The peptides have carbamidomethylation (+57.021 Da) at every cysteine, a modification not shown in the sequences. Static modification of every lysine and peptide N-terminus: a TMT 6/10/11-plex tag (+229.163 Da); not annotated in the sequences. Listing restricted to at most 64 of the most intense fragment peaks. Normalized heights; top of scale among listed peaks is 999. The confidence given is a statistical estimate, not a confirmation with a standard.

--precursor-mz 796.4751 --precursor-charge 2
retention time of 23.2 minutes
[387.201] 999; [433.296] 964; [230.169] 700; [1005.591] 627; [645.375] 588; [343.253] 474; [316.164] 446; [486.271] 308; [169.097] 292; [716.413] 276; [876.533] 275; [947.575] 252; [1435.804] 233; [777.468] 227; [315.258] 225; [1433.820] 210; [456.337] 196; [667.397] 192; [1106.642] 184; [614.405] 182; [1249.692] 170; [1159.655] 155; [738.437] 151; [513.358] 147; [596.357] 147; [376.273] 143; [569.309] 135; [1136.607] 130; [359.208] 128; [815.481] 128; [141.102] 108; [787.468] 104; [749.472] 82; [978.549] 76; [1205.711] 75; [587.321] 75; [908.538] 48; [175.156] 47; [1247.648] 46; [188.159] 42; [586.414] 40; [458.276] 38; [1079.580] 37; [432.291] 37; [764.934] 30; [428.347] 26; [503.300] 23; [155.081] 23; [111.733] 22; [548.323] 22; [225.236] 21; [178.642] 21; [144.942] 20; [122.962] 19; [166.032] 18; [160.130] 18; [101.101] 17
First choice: LLGTYVAPDGK 99%
Precursor mass error: -1.9 ppm
Matched intensity: 58%
Organism: Qipengyuania flava
Measured neutral mass: 1590.936 Da
Fragment ions: AP-CO internal at 141.102; AP internal at 169.097; tag ion at 230.169; a1 at 315.258; b1 at 343.253; y1 at 376.273; a2 at 428.347; y2 at 433.296; b2 at 456.337; b3 at 513.358; y3 at 548.323; a4 at 586.414; b4 at 614.405; y4 at 645.375; y5 at 716.413; a5 at 749.472; b5 at 777.468; precursor-H2O++ at 787.468; y6 at 815.481; b6 at 876.533; b7 at 947.575; y7 at 978.549; y8 at 1079.580; y9 at 1136.607; b9 at 1159.655; y10 at 1249.692

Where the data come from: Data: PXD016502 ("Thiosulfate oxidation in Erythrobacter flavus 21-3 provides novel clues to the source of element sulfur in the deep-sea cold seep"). The biological source of the sample is Qipengyuania flava. Cells lysed in 8 M urea with sonication, reduced, alkylated and digested with trypsin; TMT labelled; high-pH reversed-phase fractionation into 18 fractions; nanoLC-MS/MS on a Q Exactive Plus with an EASY-nLC 1000. Sample conditions: strain: 21-3; genome: CP032228; material: cells; genotype: wild type; medium: 2216E marine broth in artificial seawater. Digested with trypsin. The fragmentation method was HCD, and the measurements were made on Q Exactive Plus.